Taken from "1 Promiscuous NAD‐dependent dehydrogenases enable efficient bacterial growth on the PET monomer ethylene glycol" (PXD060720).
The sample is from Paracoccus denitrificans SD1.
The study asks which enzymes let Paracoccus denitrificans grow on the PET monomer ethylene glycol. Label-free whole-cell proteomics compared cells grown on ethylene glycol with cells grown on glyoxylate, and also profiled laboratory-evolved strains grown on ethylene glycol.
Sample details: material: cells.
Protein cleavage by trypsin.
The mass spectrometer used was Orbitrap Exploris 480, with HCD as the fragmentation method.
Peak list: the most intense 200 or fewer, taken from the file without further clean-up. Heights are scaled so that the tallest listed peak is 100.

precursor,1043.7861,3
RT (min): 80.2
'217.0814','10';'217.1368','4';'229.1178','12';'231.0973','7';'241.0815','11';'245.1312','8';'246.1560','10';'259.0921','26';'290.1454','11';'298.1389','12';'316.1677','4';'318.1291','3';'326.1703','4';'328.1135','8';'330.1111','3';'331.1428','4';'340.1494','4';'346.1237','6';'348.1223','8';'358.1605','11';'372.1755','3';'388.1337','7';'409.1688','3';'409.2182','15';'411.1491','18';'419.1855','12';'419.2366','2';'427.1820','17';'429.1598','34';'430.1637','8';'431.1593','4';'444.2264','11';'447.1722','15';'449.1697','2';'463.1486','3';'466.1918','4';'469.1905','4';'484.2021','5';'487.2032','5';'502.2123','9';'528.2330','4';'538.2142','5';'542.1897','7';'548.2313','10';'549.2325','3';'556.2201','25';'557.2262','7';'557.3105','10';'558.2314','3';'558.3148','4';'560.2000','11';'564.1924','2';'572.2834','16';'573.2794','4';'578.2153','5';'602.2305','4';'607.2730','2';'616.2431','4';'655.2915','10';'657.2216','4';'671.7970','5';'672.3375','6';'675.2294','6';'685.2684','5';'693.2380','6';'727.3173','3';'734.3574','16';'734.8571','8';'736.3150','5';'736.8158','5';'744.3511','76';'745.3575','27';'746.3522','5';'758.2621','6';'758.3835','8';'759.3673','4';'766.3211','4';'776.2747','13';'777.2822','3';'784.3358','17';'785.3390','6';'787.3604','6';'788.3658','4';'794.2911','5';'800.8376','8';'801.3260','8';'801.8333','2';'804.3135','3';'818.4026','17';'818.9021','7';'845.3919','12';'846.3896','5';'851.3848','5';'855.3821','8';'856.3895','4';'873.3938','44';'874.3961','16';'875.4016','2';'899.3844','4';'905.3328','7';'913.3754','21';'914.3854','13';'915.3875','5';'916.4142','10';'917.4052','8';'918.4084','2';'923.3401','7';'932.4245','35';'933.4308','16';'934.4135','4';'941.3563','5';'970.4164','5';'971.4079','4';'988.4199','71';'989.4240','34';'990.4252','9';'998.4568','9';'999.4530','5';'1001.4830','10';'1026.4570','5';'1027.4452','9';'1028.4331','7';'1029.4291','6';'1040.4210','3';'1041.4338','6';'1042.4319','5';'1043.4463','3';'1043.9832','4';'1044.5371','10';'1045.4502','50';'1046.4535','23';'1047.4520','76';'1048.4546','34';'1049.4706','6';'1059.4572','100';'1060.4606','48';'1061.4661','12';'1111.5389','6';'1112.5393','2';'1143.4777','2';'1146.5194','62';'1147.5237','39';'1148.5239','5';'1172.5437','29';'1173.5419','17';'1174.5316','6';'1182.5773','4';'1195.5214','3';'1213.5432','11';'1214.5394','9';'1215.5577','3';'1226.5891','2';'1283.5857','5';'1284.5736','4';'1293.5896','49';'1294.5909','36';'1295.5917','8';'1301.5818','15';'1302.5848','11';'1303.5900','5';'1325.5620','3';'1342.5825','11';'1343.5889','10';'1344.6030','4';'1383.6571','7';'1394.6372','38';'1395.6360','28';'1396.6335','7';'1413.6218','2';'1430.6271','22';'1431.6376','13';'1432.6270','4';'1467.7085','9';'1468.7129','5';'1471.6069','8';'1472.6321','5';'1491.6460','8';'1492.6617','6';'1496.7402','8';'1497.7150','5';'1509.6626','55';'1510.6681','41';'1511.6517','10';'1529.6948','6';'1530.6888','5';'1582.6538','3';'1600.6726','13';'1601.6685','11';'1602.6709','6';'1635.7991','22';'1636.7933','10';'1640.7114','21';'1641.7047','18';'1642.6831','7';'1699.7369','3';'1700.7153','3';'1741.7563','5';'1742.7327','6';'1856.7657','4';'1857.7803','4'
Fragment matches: 290.15 y2 +DR; 419.19 y3 +E; 548.23 y4 +E; 744.35 y6 +PV; 873.39 y7 +E; 988.42 y8 +D; 1059.46 y9 +A; 1172.54 y10 +I; 1301.58 y11 +E; 1430.63 y12 +E; 1529.69 y13 +V; 245.13 b2 +LM; 316.17 b3 +A; 444.23 b4 +Q; 557.31 b5 +I; 672.34 b6 +D; 787.36 b7 +D; 916.41 b8 +E; 1045.45 b9 +E; 1213.54 b11 +PA; 1342.58 b12 +E; 1600.67 b14 +EE; 1699.74 b15 +V; 727.32 y6-NH3; 855.38 y7-H2O; 970.42 y8-H2O; 899.38 b8-NH3; 1027.45 b9-H2O; 1195.52 b11-H2O; 1325.56 b12-NH3; 1582.65 b14-H2O; 217.14 a2; 759.37 a7; 298.14 internal EPA; 326.17 internal EPV; 331.14 internal MAQ; 340.15 internal EEV-H2O; 358.16 internal EEV; 372.18 internal EEI; 388.13 internal EEE; 427.18 internal EEPA; 487.20 internal EEEV; 556.22 internal PAEEE; 655.29 internal PAEEEV; 549.23 y4 M+1; 557.23 internal PAEEE M+1; 558.23 internal PAEEE M+2; 558.31 b5 M+1; 745.36 y6 M+1; 788.37 b7 M+1; 856.39 y7-H2O M+1; 874.40 y7 M+1; 875.40 y7 M+2; 989.42 y8 M+1; 990.43 y8 M+2; 1046.45 b9 M+1; 1060.46 y9 M+1; 1061.47 y9 M+2; 1173.54 y10 M+1; 1214.54 b11 M+1; 1302.58 y11 M+1; 1303.59 y11 M+2; 1343.59 b12 M+1; 1344.60 b12 M+2; 1431.64 y12 M+1; 1530.69 y13 M+1; 1601.67 b14 M+1; 1602.67 b14 M+2
Rank 1: LMAQIDDEEPAEEEVEEIADEPVEEDR, 99%
Modifications: none
Monoisotopic mass: 3128.3503 Da
Precursor error: -4.4 ppm
Bond coverage: 21 of 26
Protein match: Ribonuclease E (rne, A1B6A5)
Organism: Paracoccus denitrificans
Residues whose order the peaks leave open: L1-M2, P10-A11, P22-V23, D26-R27